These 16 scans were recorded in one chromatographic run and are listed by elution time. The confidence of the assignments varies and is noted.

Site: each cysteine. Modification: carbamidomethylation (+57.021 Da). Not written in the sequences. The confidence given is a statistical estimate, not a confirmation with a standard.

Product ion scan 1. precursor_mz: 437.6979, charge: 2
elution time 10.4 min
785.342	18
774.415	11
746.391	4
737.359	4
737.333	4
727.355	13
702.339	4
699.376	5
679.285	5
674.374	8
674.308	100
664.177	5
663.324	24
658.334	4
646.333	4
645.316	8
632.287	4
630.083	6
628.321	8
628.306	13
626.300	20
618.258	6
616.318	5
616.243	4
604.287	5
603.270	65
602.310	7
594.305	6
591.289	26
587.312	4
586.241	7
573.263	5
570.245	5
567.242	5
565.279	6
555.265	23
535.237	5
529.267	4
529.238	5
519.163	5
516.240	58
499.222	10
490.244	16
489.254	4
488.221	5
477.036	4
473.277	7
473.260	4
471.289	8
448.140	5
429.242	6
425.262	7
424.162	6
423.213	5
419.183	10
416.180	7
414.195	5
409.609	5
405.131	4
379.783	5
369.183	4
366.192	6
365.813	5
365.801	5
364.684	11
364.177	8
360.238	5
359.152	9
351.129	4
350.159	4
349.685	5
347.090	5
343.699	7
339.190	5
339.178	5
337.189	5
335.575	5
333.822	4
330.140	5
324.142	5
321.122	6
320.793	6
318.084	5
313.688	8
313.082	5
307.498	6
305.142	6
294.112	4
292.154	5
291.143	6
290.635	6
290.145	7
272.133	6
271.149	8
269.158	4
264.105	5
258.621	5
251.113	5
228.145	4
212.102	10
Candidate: AEASPEDR, confident, 98%
Explained intensity: 33%
Organism: Caulobacter vibrioides
Residues whose order the peaks leave open: A1-E2, D7-R8
Fragment assignments: 258.621 (y4(2+)), 272.133 (y2-18), 290.145 (y2), 359.152 (b4), 419.183 (y3), 516.240 (y4), 567.242 (b6-18), 586.241 (y5-17), 603.270 (y5), 674.308 (y6), 785.342 (y7-18)

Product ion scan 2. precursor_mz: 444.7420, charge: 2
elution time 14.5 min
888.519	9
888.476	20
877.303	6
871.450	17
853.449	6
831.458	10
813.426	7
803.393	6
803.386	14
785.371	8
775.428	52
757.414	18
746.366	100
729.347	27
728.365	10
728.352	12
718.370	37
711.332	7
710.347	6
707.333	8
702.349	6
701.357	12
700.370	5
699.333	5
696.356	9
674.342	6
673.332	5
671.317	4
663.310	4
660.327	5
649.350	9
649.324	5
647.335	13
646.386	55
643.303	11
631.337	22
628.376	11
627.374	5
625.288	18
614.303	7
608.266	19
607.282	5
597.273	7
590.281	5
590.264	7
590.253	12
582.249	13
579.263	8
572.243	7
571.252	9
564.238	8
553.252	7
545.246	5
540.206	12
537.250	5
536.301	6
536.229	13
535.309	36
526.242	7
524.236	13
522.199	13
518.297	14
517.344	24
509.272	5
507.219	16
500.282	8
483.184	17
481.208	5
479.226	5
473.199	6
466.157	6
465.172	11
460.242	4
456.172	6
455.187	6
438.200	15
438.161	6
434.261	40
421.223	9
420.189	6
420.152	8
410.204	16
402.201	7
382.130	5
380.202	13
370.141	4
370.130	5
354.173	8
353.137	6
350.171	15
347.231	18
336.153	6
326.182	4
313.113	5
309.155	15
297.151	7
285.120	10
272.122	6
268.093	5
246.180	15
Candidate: GLS[Dehydrated]NTSTVK, fairly confident, 85%
Explained intensity: 23%
Organism: Caulobacter vibrioides
Residues whose order the peaks leave open: V8-K9
Fragment assignments: 246.180 (y2), 285.120 (int S[Dehydrated]NT), 326.182 (a4), 347.231 (y3), 354.173 (b4), 434.261 (y4), 438.200 (b5-17), 535.309 (y5), 625.288 (b7-18), 631.337 (y6-18), 643.303 (b7), 649.350 (y6), 700.370 (y7-18), 718.370 (y7), 831.458 (y8), 888.476 (precursor)

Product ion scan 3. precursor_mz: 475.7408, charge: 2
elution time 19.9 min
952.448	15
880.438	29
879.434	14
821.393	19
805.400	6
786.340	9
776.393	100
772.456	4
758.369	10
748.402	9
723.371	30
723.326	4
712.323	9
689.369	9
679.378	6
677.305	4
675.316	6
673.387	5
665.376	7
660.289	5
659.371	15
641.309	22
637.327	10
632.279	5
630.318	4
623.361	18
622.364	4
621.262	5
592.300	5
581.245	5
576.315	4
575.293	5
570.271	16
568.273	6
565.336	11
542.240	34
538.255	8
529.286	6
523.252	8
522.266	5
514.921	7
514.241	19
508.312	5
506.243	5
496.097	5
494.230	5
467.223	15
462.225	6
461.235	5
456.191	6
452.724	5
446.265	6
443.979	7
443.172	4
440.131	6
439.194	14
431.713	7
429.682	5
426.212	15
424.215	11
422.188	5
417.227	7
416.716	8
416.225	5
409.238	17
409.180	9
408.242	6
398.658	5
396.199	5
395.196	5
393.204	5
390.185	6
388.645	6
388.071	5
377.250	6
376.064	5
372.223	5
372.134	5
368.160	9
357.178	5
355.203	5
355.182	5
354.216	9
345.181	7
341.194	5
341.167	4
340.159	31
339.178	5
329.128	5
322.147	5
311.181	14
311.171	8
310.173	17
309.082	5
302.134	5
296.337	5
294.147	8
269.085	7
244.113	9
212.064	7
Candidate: AMS[Dehydrated]GGGVVYK, fairly confident, 90%
Explained intensity: 21%
Organism: Caulobacter vibrioides
Residues whose order the peaks leave open: Y9-K10
Fragment assignments: 244.113 (a3), 310.173 (y2), 329.128 (b4), 409.238 (y3), 431.713 (y9-17(2+)), 443.172 (b6), 467.223 (precursor-17(2+)), 508.312 (y4), 514.241 (a7), 542.240 (b7), 565.336 (y5), 622.364 (y6), 641.309 (b8), 679.378 (y7), 748.402 (y8), 879.434 (y9)

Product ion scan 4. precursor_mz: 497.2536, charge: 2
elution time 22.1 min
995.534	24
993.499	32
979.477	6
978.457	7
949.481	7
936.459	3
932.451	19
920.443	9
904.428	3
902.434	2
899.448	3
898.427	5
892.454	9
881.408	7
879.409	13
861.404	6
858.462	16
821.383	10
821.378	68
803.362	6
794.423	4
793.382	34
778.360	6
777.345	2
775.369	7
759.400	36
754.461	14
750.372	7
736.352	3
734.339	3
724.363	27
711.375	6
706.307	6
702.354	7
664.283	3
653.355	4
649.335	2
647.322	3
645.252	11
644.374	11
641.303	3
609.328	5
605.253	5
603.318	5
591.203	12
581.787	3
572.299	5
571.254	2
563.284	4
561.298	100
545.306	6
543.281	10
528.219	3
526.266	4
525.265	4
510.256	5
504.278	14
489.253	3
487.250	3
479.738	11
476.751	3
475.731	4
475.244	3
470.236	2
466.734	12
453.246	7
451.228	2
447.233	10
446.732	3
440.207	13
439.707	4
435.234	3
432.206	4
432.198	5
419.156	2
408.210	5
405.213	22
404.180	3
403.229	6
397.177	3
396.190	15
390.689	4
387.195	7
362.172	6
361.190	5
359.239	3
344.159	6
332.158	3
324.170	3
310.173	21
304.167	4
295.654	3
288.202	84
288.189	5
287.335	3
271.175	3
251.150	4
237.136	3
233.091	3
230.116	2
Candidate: TVS[Dehydrated]YGTDIR, fairly confident, 90%
Explained intensity: 35%
Organism: Caulobacter vibrioides
Residues whose order the peaks leave open: I8-R9
Fragment assignments: 271.175 (y2-17), 288.202 (y2), 403.229 (y3), 446.732 (y8(2+)), 487.250 (y4-17), 504.278 (y4), 543.281 (y5-18), 561.298 (y5), 706.307 (b7), 724.363 (y6), 775.369 (y7-18), 793.382 (y7), 892.454 (y8), 993.499 (precursor)

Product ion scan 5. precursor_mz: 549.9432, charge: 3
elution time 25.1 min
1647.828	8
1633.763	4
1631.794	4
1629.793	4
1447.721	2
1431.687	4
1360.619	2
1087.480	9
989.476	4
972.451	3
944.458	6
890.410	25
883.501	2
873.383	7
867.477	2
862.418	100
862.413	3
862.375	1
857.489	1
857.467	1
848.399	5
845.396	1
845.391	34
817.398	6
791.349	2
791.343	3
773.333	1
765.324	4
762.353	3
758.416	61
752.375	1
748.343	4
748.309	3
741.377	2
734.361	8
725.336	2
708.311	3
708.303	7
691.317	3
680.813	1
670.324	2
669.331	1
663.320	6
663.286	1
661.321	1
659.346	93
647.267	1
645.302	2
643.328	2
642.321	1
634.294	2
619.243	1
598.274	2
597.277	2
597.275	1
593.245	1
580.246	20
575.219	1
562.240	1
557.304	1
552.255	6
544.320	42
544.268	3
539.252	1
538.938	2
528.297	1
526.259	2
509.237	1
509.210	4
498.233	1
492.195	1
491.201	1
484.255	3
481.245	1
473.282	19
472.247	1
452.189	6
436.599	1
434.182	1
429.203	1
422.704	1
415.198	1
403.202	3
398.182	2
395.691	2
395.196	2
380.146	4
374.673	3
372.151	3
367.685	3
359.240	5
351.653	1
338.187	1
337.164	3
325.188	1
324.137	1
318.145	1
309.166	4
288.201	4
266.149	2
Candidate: GAAHDGAQT[Dehydrated]VVDANALR, fairly confident, 90%
Explained intensity: 56%
Organism: Caulobacter vibrioides
Residues whose order the peaks leave open: G1-H4, L16-R17
Fragment assignments: 288.201 (y2), 309.166 (a4), 337.164 (b4), 359.240 (y3), 372.151 (int DGAQ), 434.182 (b5-18), 452.189 (b5), 473.282 (y4), 491.201 (b6-18), 509.210 (b6), 544.268 (precursor-17(3+)), 544.320 (y5), 552.255 (a7), 562.240 (b7-18), 580.246 (b7), 642.321 (y6-17), 645.302 (b14(2+)), 659.346 (y6), 680.813 (b15(2+)), 708.303 (b8), 758.416 (y7), 773.333 (b9-18), 791.343 (b9), 857.489 (y8), 862.413 (a10), 873.383 (b10-17), 890.410 (b10), 972.451 (b11-17), 989.476 (b11), 1087.480 (b12-17), 1360.619 (b15), 1431.687 (y14-17), 1647.828 (precursor)

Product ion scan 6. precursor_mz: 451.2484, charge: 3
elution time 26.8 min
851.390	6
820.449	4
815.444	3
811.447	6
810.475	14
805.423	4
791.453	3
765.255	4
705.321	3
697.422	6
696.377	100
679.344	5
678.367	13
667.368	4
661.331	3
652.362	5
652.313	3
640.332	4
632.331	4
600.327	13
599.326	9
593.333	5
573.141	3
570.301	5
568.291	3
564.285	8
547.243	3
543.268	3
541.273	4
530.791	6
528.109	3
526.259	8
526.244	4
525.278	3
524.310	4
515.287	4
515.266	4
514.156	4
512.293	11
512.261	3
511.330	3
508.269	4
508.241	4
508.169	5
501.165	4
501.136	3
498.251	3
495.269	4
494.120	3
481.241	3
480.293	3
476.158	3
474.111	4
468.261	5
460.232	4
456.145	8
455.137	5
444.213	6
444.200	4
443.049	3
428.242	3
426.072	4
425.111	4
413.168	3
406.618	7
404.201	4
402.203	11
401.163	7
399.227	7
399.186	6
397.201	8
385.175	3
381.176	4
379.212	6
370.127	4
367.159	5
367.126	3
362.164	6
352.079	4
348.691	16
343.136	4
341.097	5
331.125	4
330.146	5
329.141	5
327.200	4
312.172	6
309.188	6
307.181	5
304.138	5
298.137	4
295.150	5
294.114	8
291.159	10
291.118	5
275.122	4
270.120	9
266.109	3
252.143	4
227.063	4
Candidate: LTN[Deamidated]NVLPSTVHR, tentative, 55%; LTNN[Deamidated]VLPSTVHR, tentative, 40%
Organism: Caulobacter vibrioides
Fragment assignments, taking the likeliest candidate: 291.159 (y5-18(2+)), 295.150 (y2-17), 312.172 (y2), 327.200 (int NVL), 331.125 (int TN[Deamidated]N), 348.691 (y6(2+)), 444.213 (b4), 495.269 (y4-17), 512.293 (y4), 526.244 (b5-17), 543.268 (b5), 599.326 (y5), 678.367 (y6-18), 679.344 (y6-17), 696.377 (y6), 791.453 (y7-18)

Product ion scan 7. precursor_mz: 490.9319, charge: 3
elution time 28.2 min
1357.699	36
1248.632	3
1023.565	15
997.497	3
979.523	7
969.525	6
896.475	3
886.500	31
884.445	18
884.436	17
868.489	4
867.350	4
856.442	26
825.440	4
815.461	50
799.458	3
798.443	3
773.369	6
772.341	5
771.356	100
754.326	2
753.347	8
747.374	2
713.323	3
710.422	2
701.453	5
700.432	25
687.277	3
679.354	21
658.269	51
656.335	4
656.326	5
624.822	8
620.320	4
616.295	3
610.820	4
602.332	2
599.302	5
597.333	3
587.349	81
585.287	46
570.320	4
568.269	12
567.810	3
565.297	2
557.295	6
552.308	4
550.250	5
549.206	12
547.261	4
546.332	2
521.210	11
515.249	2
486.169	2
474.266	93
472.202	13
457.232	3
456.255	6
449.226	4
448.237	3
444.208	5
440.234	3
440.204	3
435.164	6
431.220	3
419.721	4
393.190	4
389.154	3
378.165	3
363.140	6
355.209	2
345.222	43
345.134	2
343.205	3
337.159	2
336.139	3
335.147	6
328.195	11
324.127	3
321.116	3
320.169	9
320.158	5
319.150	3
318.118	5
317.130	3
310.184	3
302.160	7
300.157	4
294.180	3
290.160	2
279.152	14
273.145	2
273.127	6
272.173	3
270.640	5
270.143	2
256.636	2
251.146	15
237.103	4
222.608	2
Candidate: LHS[Dehydrated]QHADLLEGIR, fairly confident, 90%
Explained intensity: 70%
Organism: Caulobacter vibrioides
Residues whose order the peaks leave open: G11-R13
Fragment assignments: 251.146 (b2), 294.180 (y5(2+)), 300.157 (int ADL), 302.160 (b3-18), 320.158 (b6-17(2+)), 320.169 (b3), 324.127 (int HAD), 328.195 (y3-17), 335.147 (int HS[Dehydrated]Q), 337.159 (int QHA), 345.222 (y3), 448.237 (b4), 456.255 (y4-18), 457.232 (y4-17), 472.202 (int HS[Dehydrated]QH), 474.266 (y4), 557.295 (a5), 568.269 (b5-17), 570.320 (y5-17), 585.287 (b5), 587.349 (y5), 610.820 (y11(2+)), 656.326 (b6), 679.354 (y12(2+)), 700.432 (y6), 753.347 (b7-18), 754.326 (b7-17), 771.356 (b7), 798.443 (y7-17), 815.461 (y7), 856.442 (a8), 868.489 (y8-18), 884.436 (b8), 886.500 (y8), 979.523 (b9-18), 1023.565 (y9), 1357.699 (y12)

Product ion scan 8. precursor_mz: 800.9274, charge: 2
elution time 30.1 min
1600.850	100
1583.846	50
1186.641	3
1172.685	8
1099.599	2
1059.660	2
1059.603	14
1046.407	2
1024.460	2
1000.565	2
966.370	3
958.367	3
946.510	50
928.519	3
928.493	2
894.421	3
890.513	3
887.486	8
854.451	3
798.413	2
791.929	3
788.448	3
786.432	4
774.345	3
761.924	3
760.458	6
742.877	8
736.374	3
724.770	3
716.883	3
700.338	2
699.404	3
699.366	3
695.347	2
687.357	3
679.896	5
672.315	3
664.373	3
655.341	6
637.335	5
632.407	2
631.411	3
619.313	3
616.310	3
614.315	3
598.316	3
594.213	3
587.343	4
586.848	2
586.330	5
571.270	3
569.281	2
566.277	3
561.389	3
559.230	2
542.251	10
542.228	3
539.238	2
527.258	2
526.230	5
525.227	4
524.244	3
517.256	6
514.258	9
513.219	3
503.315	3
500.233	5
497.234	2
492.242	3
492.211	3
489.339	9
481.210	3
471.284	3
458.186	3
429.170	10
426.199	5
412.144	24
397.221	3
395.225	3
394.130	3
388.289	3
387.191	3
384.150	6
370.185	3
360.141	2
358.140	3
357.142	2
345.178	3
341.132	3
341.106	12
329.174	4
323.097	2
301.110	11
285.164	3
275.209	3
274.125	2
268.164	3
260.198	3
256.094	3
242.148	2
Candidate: QDNALLGEEAATLKK, confident, 99%
Explained intensity: 50%
Organism: Caulobacter vibrioides
Residues whose order the peaks leave open: Q1-N3, G7-E8
Fragment assignments: 275.209 (y2), 341.106 (b3-17), 358.140 (b3), 388.289 (y3), 412.144 (b4-17), 429.170 (b4), 489.339 (y4), 514.258 (a5), 524.244 (b5-18), 525.227 (b5-17), 542.251 (b5), 586.848 (y11(2+)), 631.411 (y6), 637.335 (b6-18), 655.341 (b6), 695.347 (b7-17), 760.458 (y7), 791.929 (precursor-18(2+)), 928.519 (y9-18), 946.510 (y9), 1024.460 (b10-17), 1059.603 (y10), 1172.685 (y11), 1600.850 (precursor)

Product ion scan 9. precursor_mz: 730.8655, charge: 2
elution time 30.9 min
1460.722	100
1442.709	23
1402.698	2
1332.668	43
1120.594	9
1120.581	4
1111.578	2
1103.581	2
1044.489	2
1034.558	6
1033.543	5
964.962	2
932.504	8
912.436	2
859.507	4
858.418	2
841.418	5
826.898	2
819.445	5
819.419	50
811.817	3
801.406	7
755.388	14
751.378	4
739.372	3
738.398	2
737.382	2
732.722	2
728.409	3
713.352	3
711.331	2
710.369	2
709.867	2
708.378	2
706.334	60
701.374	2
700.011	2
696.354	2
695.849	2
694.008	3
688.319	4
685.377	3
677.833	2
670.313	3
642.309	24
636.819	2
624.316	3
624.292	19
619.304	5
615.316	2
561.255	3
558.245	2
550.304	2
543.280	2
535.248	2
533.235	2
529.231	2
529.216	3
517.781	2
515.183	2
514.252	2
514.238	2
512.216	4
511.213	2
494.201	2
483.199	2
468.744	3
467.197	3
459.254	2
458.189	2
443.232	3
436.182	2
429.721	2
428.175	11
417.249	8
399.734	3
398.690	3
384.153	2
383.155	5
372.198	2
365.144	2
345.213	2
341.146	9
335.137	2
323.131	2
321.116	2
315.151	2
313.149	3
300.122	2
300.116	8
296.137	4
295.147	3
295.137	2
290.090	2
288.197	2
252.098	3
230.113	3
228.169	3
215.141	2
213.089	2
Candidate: AGTE[Dehydrated]STIISSDELR, leaning, 75%; AGT[Dehydrated]ESTIISSDELR, doubtful, 15%
Organism: Caulobacter vibrioides
Fragment assignments, taking the likeliest candidate: 213.089 (int TE[Dehydrated]), 215.141 (int TI), 230.113 (b3), 313.149 (a4), 323.131 (b4-18), 341.146 (b4), 417.249 (y3), 428.175 (b5), 511.213 (b6-18), 529.231 (b6), 619.304 (y5), 624.292 (b7-18), 642.309 (b7), 688.319 (y6-18), 706.334 (y6), 737.382 (b8-18), 755.388 (b8), 801.406 (y7-18), 819.419 (y7), 932.504 (y8), 1033.543 (y9), 1044.489 (b11), 1120.581 (y10), 1332.668 (y12), 1460.722 (precursor)

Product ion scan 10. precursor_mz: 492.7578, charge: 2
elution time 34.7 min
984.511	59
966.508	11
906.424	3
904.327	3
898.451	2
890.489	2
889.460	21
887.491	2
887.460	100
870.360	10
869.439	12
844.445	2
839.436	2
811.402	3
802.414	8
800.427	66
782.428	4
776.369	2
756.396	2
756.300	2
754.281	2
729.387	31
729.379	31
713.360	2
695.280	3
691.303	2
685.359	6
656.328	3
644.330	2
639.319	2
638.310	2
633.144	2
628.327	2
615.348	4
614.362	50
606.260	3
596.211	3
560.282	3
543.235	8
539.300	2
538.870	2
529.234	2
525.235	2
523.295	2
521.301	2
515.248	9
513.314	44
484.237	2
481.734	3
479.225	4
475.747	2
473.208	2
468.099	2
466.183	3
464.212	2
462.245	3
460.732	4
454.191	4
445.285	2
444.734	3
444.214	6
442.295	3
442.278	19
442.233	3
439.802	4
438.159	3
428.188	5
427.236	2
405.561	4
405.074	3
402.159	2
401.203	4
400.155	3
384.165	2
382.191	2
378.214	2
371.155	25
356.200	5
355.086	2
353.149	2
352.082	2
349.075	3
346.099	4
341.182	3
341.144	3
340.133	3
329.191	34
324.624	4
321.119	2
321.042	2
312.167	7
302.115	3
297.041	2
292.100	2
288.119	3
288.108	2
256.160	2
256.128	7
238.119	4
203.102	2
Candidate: PSADTALPGR, confident, 99%
Explained intensity: 65%
Organism: Caulobacter vibrioides
Residues whose order the peaks leave open: P8-R10
Fragment assignments: 238.119 (b3-18), 256.128 (b3), 288.119 (int ADT), 312.167 (y3-17), 329.191 (y3), 353.149 (b4-18), 371.155 (b4), 401.203 (int DTAL), 442.278 (y4), 454.191 (b5-18), 484.237 (precursor-17(2+)), 513.314 (y5), 515.248 (a6), 525.235 (b6-18), 543.235 (b6), 614.362 (y6), 628.327 (a7), 638.310 (b7-18), 656.328 (b7), 729.387 (y7), 782.428 (y8-18), 800.427 (y8), 869.439 (y9-18), 887.460 (y9), 984.511 (precursor)

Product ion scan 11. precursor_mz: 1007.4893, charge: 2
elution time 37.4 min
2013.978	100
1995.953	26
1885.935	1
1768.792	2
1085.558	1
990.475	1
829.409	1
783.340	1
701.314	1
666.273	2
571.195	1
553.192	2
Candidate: QGGESELVEAGKGEYYAVK, fairly confident, 90%
Explained intensity: 78%
Organism: Caulobacter vibrioides
Residues whose order the peaks leave open: G2-L7, V8-E9, A10-K12, G13-A17, V18-K19
Fragment assignments: 571.195 (b6-17), 701.314 (b7), 783.340 (b8-17), 829.409 (y7), 1085.558 (y10), 1768.792 (b17), 1885.935 (y18), 2013.978 (precursor)

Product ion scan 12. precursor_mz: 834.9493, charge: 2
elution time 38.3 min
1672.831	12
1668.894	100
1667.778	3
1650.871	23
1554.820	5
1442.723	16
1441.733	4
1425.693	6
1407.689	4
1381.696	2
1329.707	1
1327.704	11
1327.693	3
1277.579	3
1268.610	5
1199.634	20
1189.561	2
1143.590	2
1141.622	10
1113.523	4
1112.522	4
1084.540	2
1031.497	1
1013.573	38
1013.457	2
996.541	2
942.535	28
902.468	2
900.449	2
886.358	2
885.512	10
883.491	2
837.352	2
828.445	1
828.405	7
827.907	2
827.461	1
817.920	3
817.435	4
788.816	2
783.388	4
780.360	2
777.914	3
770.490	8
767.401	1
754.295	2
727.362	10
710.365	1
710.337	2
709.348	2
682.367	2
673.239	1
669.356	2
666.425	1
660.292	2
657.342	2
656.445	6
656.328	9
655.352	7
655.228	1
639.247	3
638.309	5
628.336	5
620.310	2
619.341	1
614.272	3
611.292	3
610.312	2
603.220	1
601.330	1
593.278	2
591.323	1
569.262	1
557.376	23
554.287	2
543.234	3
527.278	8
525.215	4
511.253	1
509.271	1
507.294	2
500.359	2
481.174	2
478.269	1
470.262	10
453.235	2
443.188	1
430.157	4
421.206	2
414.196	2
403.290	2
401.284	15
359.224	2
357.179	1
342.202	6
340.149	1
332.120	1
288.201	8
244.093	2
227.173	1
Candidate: LLDQGQ[Deamidated]AGDNVGVLLR, confident, 99%
Explained intensity: 67%
Organism: Caulobacter vibrioides
Residues whose order the peaks leave open: L15-R16
Fragment assignments: 227.173 (b2), 244.093 (int DQ), 288.201 (y2), 342.202 (b3), 357.179 (int LDQ), 401.284 (y3), 414.196 (int LDQG), 430.157 (int DQGQ[Deamidated]), 453.235 (b4-17), 470.262 (b4), 500.359 (y4), 507.294 (y10(2+)), 509.271 (b5-18), 527.278 (b5), 557.376 (y5), 591.323 (y12-18(2+)), 638.309 (b6-18), 655.352 (y13-18(2+)), 656.328 (b6), 656.445 (y6), 709.348 (b7-18), 710.337 (b7-17), 727.362 (b7), 770.490 (y7), 885.512 (y8), 942.535 (y9), 996.541 (y10-17), 1013.457 (b10), 1013.573 (y10), 1112.522 (b11), 1113.523 (b11 isotope), 1199.634 (y12), 1268.610 (b13), 1327.693 (y13), 1381.696 (b14), 1425.693 (y14-17), 1442.723 (y14), 1668.894 (precursor)

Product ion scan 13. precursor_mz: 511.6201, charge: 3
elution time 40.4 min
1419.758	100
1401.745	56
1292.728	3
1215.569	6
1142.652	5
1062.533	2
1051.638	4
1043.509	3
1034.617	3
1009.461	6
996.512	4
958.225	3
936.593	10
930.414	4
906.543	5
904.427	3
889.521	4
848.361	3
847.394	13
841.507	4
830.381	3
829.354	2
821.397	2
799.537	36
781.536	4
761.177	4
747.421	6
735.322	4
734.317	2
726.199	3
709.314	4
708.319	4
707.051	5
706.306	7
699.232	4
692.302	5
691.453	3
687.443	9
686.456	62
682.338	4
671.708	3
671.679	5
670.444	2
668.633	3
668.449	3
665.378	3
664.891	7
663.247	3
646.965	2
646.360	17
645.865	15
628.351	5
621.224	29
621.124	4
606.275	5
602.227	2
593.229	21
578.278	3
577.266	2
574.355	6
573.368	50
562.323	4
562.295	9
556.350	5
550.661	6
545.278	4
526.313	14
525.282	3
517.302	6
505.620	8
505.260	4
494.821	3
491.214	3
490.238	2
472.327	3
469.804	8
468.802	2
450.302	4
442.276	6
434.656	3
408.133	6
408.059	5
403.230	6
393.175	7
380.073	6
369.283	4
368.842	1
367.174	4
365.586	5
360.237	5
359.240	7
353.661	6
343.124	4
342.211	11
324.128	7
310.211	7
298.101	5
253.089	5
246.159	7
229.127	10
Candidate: LQ[Ammonia-loss]DAADHLLTIIAR, doubtful, 35%
Fragment assignments: 229.127 (y2-17), 246.159 (y2), 298.101 (int Q[Ammonia-loss]DA), 324.128 (int ADH), 342.211 (y3-17), 359.240 (y3), 393.175 (b4-18), 468.802 (y8(2+)), 472.327 (y4), 505.620 (precursor-18(3+)), 517.302 (y9-18(2+)), 526.313 (y9(2+)), 556.350 (y5-17), 573.368 (y5), 645.865 (y12-18(2+)), 646.360 (y12-17(2+)), 668.449 (y6-18), 686.456 (y6), 734.317 (b7), 781.536 (y7-18), 799.537 (y7), 830.381 (b8-17), 847.394 (b8), 936.593 (y8), 1034.617 (y9-17), 1043.509 (b10-18), 1051.638 (y9), 1401.745 (y13-18), 1419.758 (y13)

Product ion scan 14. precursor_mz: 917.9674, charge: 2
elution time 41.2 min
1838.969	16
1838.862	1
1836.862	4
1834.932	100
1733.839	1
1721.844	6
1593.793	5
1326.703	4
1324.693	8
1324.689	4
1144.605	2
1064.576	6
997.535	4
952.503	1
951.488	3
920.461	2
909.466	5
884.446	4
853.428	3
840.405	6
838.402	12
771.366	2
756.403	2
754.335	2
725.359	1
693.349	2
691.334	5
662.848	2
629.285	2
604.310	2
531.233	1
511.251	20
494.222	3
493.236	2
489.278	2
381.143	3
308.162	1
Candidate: LQT[Dehydrated]GEPYLIFSDTVNR, leaning, 70%; LQTGE[Dehydrated]PYLIFSDTVNR, doubtful, 20%
Organism: Caulobacter vibrioides
Fragment assignments, taking the likeliest candidate: 308.162 (b3-17), 489.278 (y4), 493.236 (b5-18), 494.222 (b5-17), 511.251 (b5), 604.310 (y5), 662.848 (y11(2+)), 691.334 (y6), 754.335 (b7-17), 771.366 (b7), 838.402 (y7), 884.446 (b8), 909.466 (precursor-17(2+)), 951.488 (y8), 997.535 (b9), 1064.576 (y9), 1144.605 (b10), 1324.689 (y11), 1593.793 (y14), 1721.844 (y15), 1834.932 (precursor)

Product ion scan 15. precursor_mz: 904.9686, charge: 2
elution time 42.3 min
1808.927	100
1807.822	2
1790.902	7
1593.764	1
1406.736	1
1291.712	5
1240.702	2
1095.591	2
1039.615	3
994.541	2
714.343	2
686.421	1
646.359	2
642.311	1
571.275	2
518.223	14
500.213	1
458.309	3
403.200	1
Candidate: PGTFDPVTNGHLDIIGR, fairly confident, 90%
Explained intensity: 87%
Organism: Caulobacter vibrioides
Residues whose order the peaks leave open: P1-F4, P6-V7, N9-H11, L12-D13, I14-R17
Fragment assignments: 403.200 (b4), 458.309 (y4), 500.213 (b5-18), 518.223 (b5), 646.359 (y12(2+)), 686.421 (y6), 714.343 (b7), 994.541 (y9), 1095.591 (y10), 1291.712 (y12), 1406.736 (y13), 1808.927 (precursor)

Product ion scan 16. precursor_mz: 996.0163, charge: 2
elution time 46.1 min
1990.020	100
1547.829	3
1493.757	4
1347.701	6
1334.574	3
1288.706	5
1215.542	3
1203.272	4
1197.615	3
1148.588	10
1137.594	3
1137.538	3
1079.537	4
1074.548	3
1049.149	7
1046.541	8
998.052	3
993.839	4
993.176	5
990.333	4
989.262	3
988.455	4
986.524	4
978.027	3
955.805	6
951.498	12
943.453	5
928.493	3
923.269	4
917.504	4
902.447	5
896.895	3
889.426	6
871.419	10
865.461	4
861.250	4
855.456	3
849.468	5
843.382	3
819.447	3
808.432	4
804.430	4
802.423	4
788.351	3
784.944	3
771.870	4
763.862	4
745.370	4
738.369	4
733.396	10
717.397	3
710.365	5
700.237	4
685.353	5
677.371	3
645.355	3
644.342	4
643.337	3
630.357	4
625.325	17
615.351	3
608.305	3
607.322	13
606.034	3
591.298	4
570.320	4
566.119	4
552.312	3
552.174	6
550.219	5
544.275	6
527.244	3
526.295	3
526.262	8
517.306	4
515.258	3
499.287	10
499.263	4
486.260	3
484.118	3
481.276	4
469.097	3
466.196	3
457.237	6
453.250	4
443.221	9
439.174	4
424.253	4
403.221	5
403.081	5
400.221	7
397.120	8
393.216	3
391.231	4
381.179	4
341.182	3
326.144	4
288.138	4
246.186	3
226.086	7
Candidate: NQTVTVTVTEVTSGGIEVR with an M+1 precursor, doubtful, 35%
Fragment assignments: 226.086 (b2-17), 326.144 (b3-18), 443.221 (b4), 499.287 (y4-17), 515.258 (y10-17(2+)), 526.262 (b5-18), 527.244 (b5-17), 544.275 (b5), 625.325 (b6-18), 630.357 (y6), 643.337 (b6), 644.342 (b6 isotope), 717.397 (y7), 865.461 (y17-18(2+)), 917.504 (y9), 986.524 (precursor-18(2+)), 1046.541 (y10), 1347.701 (y13), 1547.829 (y15)

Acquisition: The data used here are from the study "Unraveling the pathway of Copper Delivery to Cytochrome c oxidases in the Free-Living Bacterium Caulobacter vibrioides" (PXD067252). Species: Caulobacter vibrioides NA1000. Conditions of this sample: strain: NA1000; material: whole cells. The digesting enzyme was trypsin. Instrument: timsTOF Pro.